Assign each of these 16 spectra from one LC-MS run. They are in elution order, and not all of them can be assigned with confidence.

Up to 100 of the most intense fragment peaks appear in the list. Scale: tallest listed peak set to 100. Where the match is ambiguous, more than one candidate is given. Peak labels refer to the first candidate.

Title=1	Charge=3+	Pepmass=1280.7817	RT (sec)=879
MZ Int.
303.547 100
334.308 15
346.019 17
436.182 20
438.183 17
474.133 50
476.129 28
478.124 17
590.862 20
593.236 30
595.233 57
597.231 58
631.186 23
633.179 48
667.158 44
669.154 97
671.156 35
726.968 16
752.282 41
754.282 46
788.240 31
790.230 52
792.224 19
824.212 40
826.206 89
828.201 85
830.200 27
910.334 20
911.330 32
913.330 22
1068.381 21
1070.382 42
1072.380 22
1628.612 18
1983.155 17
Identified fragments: nothing assigned
ID: none found
Observed mass: 3839.323 Da

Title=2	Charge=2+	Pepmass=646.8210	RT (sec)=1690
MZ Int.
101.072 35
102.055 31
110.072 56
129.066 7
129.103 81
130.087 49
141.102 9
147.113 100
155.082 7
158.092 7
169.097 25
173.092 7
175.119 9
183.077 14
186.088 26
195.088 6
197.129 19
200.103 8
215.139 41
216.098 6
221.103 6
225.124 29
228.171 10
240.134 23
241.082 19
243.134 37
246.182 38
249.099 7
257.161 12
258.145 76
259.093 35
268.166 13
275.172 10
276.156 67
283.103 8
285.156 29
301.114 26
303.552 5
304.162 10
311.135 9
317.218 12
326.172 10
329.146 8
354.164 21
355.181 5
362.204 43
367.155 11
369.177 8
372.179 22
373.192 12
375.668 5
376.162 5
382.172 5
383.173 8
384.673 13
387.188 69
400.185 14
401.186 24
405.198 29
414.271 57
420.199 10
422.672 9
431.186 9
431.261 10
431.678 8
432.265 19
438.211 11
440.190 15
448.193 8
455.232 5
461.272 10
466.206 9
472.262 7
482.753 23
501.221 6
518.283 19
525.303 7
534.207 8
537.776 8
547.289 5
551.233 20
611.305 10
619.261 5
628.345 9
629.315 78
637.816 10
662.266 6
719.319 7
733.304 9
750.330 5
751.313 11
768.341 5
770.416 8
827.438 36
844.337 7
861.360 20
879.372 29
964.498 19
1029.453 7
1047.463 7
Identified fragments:
- y(1) +K, 147.11
- y(2) +V, 246.18
- y(3) +A, 317.22
- y(4) +P, 414.27
- y(7) +NNQ, 770.42
- y(8) +G, 827.44
- y(9) +H, 964.50
- y(9) 2+, 482.75
- b(3) +EAQ, 329.15
- b(4) +H, 466.21
- b(7) +GNN, 751.31
- b(7) 2+, 376.16
- b(8) +Q, 879.37
- b(8) 2+, 440.19
- b(10) +PA, 1047.46
- y(1)-H2O, 129.10
- y(1)-NH3, 130.09
- y(2)-H2O, 228.17
- y(5)-NH3, 525.30
- b(2)-H2O, 183.08
- b(3)-H2O, 311.14
- b(4)-H2O, 448.19
- b(6)-H2O, 619.26
- b(7)-H2O, 733.30
- b(7)-H2O 2+, 367.16
- b(8)-H2O, 861.36
- b(8)-H2O 2+, 431.19
- b(8)-NH3 2+, 431.68
- b(10)-H2O, 1029.45
- a(1), 102.06
- a(2), 173.09
- a(4), 438.21
- prec-H2O 2+, 637.82
- PAV internal, 268.17
- imm Q, 101.07
- imm H, 110.07
ID: EAQHGNNQPAVK
P(correct): 99%
Mods: none | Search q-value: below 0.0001 | Source protein: Aerobic glycerol-3-phosphate dehydrogenase (glpD, Q99UH2) | Organism: Staphylococcus aureus | Observed mass: 1291.627 Da

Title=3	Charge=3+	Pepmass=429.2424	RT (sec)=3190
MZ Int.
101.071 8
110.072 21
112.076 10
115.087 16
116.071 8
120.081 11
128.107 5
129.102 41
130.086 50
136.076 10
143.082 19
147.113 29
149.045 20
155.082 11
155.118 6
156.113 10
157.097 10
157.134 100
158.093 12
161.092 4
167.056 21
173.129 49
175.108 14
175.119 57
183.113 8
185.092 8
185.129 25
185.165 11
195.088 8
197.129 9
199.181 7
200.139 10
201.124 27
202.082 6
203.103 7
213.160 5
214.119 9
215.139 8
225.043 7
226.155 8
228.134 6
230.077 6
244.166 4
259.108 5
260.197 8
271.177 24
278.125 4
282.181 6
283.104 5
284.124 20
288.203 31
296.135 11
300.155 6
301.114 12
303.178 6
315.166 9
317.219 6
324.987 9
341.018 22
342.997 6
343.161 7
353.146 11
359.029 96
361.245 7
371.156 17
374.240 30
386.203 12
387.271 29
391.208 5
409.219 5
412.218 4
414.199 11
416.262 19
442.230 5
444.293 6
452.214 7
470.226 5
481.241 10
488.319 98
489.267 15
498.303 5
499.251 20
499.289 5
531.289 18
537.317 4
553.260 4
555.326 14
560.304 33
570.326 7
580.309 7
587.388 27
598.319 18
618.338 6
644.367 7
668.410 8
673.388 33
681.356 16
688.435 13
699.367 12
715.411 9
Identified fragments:
- y(1) +K, 147.11
- y(2) +L, 260.20
- y(3) +T, 361.25
- y(4) +H, 498.30
- y(5) +G, 555.33
- y(6) +I, 668.41
- b(2) +TT, 203.10
- y(1)-H2O, 129.10
- y(1)-NH3, 130.09
- y(5)-H2O, 537.32
- b(2)-H2O, 185.09
- a(2), 175.11
- imm H, 110.07
ID: TTTSNLIGHTLK
P(correct): 90%
Mods: none | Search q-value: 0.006 | Source protein: Lipid II isoglutaminyl synthase (glutamine-hydrolyzing) subunit MurT (murT, A0A0H3JUU7) | Organism: Staphylococcus aureus | Observed mass: 1284.705 Da
Likely co-fragmented peptide: AAAIDLAGR [z=2] - b(2) 143.08, y(1) 175.12, b(3) 214.12, y(3) 303.18, y(4) 416.26, b(5) 442.23, y(5) 531.29, y(7) 715.41

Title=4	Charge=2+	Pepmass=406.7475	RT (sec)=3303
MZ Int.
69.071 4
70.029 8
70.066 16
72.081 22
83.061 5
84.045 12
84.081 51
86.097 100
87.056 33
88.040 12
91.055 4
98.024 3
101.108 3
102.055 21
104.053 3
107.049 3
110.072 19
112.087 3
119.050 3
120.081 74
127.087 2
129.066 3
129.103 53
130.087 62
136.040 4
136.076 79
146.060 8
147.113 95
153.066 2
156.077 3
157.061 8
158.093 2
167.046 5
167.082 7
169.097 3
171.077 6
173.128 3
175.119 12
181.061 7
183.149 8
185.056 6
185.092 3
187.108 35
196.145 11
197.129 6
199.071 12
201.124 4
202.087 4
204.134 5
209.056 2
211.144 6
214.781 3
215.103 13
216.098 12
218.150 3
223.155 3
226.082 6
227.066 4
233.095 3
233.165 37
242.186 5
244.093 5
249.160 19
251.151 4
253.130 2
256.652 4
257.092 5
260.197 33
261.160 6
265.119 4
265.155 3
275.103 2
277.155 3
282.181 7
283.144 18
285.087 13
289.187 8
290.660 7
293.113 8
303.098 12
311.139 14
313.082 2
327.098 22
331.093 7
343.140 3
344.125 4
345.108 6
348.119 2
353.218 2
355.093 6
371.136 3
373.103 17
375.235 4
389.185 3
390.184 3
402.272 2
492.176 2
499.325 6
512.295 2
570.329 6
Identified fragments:
- y(1) +K, 147.11
- y(2) +A, 218.15
- y(3) +A, 289.19
- y(4) +I, 402.27
- y(5) +P, 499.33
- b(2) +DV, 215.10
- y(1)-H2O, 129.10
- y(1)-NH3, 130.09
- y(2)-NH3, 201.12
- a(1), 88.04
- a(2), 187.11
- PIA internal, 282.18
- PIAA internal, 353.22
- imm P, 70.07
- imm V, 72.08
- imm K-NH3, 84.08
- imm L/I, 86.10
- imm K, 101.11
ID: DVVPIAAK
P(correct): 80%
Observed mass: 811.480 Da

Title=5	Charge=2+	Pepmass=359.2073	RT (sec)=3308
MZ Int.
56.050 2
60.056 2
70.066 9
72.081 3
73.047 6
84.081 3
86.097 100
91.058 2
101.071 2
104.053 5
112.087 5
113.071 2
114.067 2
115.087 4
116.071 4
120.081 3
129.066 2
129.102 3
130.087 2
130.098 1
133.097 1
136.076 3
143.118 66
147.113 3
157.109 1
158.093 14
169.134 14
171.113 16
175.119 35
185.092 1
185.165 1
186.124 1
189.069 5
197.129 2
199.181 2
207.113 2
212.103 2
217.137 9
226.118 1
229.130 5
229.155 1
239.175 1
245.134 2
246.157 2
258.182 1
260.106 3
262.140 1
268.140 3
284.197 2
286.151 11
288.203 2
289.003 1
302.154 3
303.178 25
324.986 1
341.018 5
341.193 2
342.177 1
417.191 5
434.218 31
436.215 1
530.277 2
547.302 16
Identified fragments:
- y(1) +R, 175.12
- y(2) +A, 246.16
- y(3) +G, 303.18
- y(4) +M, 434.22
- y(5) +L, 547.30
- b(2) +GL, 171.11
- b(3) +L, 284.20
- y(1)-H2O, 157.11
- y(1)-NH3, 158.09
- y(2)-NH3, 229.13
- y(3)-NH3, 286.15
- y(4)-NH3, 417.19
- y(5)-NH3, 530.28
- a(2), 143.12
- GA-CO internal, 101.07
- GA internal, 129.07
- MG internal, 189.07
- LM-CO internal, 217.14
- LM internal, 245.13
- MGA internal, 260.11
- LMG internal, 302.15
- imm L/I, 86.10
- imm M, 104.05
- imm R-NH3, 112.09
ID: GLLMGAR
P(correct): 75%
Observed mass: 716.400 Da

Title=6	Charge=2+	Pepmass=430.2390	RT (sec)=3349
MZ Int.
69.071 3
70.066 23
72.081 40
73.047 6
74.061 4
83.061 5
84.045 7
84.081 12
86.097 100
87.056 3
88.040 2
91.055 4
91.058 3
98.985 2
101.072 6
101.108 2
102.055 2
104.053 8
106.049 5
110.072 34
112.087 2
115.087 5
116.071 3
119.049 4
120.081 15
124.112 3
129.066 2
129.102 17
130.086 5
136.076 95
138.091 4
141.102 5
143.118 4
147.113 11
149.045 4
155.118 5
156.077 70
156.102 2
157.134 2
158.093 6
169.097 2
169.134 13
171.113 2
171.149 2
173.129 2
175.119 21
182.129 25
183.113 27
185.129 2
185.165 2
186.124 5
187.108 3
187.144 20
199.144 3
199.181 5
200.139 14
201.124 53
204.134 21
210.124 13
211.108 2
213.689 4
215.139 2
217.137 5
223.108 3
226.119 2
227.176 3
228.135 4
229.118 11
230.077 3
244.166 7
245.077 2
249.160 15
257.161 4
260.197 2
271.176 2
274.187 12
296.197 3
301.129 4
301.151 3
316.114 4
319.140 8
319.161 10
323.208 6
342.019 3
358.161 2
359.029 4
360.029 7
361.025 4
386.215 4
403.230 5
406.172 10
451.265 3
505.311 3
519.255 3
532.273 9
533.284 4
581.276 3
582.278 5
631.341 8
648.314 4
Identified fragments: nothing assigned
ID: no confident match
Observed mass: 858.463 Da

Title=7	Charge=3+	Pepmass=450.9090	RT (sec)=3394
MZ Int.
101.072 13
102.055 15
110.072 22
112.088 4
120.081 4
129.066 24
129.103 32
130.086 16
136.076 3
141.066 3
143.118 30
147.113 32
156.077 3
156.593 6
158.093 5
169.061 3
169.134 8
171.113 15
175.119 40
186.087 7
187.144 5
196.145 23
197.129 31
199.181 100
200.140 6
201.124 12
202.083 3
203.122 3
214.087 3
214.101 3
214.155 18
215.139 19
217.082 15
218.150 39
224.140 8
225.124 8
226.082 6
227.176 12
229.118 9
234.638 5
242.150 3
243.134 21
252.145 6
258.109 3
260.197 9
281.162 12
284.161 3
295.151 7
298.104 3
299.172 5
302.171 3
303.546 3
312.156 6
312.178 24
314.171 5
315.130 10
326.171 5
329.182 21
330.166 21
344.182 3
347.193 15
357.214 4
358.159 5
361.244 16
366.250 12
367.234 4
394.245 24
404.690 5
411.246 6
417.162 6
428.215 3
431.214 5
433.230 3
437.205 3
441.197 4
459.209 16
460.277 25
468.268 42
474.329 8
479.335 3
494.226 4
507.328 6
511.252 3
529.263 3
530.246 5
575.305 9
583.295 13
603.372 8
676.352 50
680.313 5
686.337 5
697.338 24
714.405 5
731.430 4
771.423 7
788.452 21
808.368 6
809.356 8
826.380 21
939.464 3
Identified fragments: nothing assigned
ID: unassigned
Observed mass: 1349.705 Da

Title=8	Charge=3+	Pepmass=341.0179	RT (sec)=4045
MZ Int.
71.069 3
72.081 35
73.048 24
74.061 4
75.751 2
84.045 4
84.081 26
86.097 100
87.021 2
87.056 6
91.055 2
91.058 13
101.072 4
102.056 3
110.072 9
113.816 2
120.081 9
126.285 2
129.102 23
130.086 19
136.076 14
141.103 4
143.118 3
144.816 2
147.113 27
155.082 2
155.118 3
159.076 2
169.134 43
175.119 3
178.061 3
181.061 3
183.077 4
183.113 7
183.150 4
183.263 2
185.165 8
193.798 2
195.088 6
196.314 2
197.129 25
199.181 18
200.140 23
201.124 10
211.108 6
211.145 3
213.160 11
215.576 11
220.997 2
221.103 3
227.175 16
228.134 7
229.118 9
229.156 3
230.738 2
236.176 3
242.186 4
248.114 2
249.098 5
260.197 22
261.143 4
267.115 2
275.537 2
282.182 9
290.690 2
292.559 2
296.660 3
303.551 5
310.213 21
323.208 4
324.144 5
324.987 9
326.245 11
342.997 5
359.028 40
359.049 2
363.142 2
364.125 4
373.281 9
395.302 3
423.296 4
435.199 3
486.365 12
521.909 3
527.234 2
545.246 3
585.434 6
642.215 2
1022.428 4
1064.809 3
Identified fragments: nothing assigned
ID: unassigned
Observed mass: 1020.032 Da

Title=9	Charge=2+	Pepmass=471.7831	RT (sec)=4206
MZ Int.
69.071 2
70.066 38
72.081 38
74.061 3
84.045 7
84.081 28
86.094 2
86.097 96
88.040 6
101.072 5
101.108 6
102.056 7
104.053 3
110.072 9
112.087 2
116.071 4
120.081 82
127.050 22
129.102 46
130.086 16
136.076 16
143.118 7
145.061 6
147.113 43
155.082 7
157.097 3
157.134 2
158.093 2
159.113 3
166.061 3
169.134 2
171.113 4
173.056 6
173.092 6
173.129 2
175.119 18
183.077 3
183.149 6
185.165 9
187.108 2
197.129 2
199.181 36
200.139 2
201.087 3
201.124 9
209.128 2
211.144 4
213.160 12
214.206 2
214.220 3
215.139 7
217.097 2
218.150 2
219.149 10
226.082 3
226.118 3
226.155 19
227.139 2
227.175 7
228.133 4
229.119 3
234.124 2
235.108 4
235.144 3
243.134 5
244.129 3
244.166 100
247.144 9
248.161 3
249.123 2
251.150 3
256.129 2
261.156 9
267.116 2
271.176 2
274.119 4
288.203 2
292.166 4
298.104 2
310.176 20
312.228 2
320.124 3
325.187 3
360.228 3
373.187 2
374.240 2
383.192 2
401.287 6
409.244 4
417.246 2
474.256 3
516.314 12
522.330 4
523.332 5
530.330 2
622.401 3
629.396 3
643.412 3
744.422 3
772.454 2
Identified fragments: nothing assigned
ID: no confident match
Observed mass: 941.552 Da

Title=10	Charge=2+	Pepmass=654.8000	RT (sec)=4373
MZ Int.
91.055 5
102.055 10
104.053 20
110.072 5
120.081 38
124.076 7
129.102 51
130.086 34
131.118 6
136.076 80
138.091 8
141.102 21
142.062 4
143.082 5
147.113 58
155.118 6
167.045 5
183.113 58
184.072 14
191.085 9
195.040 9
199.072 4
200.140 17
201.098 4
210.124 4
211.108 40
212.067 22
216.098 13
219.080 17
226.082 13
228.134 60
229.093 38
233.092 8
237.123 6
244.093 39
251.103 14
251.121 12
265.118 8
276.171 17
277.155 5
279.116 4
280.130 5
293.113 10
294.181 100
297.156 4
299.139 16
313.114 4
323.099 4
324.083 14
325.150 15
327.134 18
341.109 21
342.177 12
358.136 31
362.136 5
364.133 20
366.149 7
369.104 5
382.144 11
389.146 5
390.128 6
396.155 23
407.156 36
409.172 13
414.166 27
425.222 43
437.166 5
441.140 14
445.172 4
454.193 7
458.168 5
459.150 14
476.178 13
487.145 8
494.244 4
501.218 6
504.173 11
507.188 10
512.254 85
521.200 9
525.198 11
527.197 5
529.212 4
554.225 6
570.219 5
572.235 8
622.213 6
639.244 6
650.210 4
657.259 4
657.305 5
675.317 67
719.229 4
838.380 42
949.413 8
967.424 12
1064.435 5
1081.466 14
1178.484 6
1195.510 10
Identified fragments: nothing assigned
ID: no reliable match
Observed mass: 1307.585 Da

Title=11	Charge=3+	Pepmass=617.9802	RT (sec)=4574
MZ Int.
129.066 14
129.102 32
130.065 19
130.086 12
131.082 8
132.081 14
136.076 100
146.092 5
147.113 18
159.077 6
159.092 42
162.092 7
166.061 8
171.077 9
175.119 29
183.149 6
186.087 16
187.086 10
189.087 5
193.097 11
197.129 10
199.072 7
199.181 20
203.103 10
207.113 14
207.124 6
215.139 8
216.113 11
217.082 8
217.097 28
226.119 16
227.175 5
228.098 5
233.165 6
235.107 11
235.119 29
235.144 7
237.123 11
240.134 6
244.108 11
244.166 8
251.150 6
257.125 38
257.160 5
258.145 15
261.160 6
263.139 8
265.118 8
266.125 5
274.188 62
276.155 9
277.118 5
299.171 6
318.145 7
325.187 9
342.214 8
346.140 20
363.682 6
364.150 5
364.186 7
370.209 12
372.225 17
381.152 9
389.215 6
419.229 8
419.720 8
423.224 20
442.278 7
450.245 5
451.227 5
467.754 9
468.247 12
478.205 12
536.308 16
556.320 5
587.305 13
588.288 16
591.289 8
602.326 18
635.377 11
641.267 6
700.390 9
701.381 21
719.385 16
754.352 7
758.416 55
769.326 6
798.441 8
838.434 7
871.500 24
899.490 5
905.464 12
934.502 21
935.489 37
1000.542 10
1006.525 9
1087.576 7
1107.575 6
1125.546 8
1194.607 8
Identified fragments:
- y(1) +K, 147.11
- y(2) +E, 276.16
- y(3) +F, 423.22
- y(4) +L, 536.31
- y(5) +V, 635.38
- y(6) +Y, 798.44
- y(7) +T, 899.49
- y(7) 2+, 450.25
- b(5), 591.29
- b(6) +Y, 754.35
- y(1)-H2O, 129.10
- y(1)-NH3, 130.09
- y(2)-H2O, 258.15
- a(2), 183.15
- imm Y, 136.08
ID: IPHQDYQATYVLFEK
P(correct): 99%
Mods: none | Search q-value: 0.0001 | Observed mass: 1850.919 Da
Likely co-fragmented peptide: FSELGVNVDVR [z=2] - y(1) 175.12, b(2) 235.11, y(2) 274.19, b(3) 364.15, y(3) 389.22, y(5) 602.33, y(7) 758.42, y(8) 871.50, y(9) 1000.54, y(10) 1087.58

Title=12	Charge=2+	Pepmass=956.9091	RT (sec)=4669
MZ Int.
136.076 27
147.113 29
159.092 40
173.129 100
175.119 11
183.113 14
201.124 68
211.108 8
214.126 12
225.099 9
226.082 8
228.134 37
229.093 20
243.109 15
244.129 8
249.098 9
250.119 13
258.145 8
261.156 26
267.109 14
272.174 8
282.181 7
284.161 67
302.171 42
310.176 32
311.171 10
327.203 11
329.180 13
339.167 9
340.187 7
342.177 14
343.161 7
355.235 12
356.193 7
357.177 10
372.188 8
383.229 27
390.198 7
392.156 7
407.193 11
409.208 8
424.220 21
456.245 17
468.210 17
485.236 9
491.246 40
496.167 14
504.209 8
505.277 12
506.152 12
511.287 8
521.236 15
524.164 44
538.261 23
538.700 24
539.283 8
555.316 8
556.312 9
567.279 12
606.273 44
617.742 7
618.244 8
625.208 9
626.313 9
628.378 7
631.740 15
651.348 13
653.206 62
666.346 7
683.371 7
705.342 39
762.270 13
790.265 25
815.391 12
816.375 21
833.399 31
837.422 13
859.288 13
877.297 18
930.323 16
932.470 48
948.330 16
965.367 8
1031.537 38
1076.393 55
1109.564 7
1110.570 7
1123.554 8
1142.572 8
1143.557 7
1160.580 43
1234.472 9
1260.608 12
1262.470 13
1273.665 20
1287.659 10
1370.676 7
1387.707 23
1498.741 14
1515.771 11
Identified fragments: nothing assigned
ID: unknown
Observed mass: 1911.804 Da

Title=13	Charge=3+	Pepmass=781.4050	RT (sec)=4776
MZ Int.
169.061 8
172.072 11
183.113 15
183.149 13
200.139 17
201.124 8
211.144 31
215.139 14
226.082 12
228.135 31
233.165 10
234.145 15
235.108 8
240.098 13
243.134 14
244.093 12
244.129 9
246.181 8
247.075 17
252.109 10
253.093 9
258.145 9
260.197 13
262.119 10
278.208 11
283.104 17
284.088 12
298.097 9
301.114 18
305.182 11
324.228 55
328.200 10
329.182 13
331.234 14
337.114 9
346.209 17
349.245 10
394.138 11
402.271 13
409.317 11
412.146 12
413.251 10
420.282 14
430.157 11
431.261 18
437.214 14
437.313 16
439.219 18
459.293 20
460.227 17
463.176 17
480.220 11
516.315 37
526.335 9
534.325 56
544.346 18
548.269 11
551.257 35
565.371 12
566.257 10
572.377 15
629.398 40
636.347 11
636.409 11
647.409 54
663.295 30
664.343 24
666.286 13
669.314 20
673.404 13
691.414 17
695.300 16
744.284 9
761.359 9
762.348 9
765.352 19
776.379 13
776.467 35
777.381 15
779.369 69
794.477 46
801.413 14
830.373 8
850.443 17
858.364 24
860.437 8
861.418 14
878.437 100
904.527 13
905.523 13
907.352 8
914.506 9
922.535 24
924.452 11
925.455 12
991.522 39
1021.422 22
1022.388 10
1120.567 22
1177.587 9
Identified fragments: nothing assigned
ID: unassigned
Observed mass: 2341.193 Da

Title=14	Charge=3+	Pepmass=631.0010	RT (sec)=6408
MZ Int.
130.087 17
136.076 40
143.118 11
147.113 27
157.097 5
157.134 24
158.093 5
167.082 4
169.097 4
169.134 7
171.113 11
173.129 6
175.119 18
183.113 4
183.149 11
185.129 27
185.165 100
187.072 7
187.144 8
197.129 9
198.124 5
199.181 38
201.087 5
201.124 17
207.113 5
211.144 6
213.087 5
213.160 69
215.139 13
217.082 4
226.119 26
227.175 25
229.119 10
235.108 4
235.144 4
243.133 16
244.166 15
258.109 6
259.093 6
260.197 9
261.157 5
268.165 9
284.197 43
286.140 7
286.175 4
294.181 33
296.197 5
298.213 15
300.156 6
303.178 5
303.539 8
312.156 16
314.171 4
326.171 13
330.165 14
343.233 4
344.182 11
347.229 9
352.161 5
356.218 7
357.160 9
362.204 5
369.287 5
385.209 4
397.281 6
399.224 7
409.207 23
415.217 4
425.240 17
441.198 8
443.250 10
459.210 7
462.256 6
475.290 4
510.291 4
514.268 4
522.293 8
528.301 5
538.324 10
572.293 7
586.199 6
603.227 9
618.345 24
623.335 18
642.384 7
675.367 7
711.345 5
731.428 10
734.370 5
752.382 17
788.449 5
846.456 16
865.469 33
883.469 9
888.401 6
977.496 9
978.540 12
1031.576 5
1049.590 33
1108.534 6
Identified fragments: nothing assigned
ID: no peptide assigned
Observed mass: 1889.981 Da
Part of the spectrum fits: LIESIPQMMDIGVDSLK [z=3] - y(1) 147.11, b(2) 227.18, y(2) 260.20, y(3) 347.23, b(3) 356.22, b(4) 443.25, y(4) 462.26, y(6) 618.35, y(7) 731.43, y(8) 846.46, y(9) 977.50, y(10) 1108.53

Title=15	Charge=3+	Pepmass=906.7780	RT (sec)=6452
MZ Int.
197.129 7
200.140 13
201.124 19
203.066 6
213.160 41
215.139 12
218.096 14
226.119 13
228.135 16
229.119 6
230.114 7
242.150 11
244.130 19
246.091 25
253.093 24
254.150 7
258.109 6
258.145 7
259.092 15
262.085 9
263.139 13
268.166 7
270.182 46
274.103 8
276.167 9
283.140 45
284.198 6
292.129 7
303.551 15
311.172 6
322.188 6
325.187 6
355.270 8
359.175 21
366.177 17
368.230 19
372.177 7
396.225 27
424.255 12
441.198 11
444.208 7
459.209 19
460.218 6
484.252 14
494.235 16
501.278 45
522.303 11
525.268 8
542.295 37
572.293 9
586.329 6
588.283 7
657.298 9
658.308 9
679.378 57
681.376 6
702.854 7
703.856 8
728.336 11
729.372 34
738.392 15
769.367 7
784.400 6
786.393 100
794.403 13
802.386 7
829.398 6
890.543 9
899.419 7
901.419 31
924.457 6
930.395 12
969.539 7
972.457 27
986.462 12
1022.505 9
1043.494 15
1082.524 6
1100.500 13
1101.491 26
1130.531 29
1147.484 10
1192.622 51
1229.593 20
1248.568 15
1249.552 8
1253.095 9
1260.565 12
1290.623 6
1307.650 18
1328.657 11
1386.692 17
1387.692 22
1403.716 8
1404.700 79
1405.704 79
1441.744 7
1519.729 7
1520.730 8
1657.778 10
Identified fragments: nothing assigned
ID: unknown
Observed mass: 2717.312 Da
Part of the spectrum fits: IVGISDAYGALHDPNGLDIDYLLDR [z=3] - b(2) 213.16, b(3) 270.18, y(5) 679.38, y(6) 794.40, y(10) 1192.62, y(12) 1403.72

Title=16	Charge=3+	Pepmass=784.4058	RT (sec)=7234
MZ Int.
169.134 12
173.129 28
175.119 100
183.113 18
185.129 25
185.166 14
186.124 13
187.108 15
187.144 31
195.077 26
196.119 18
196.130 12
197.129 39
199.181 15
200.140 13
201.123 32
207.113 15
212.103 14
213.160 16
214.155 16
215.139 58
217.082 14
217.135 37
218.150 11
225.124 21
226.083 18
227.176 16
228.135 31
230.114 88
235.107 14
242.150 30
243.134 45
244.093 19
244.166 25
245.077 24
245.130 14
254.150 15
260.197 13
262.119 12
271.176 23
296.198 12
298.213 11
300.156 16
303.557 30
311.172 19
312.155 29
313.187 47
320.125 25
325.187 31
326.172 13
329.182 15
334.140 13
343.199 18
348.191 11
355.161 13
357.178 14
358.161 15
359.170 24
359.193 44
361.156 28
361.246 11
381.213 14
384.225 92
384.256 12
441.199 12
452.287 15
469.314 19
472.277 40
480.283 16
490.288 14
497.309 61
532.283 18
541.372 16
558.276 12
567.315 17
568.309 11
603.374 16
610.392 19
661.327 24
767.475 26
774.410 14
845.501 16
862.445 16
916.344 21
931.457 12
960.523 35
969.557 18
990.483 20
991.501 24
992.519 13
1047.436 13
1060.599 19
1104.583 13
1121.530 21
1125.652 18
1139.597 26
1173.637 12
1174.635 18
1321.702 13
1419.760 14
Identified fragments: nothing assigned
ID: unassigned
Observed mass: 2350.196 Da
Part of the spectrum fits: TQMITLNEPFNVDELLETIK [z=3] - b(2) 230.11, y(2) 260.20, b(3) 361.16, y(3) 361.25, y(4) 490.29, y(5) 603.37, y(7) 845.50, b(8) 931.46, y(8) 960.52, y(10) 1173.64

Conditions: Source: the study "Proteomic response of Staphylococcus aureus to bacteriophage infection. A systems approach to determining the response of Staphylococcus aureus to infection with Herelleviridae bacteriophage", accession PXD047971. Sample from Staphylococcus aureus. Experimental condition: strain: SA191REV (sequence type 239); material: cells; medium: LB. Digest: trypsin. The experiment used Q Exactive HF as its mass spectrometer.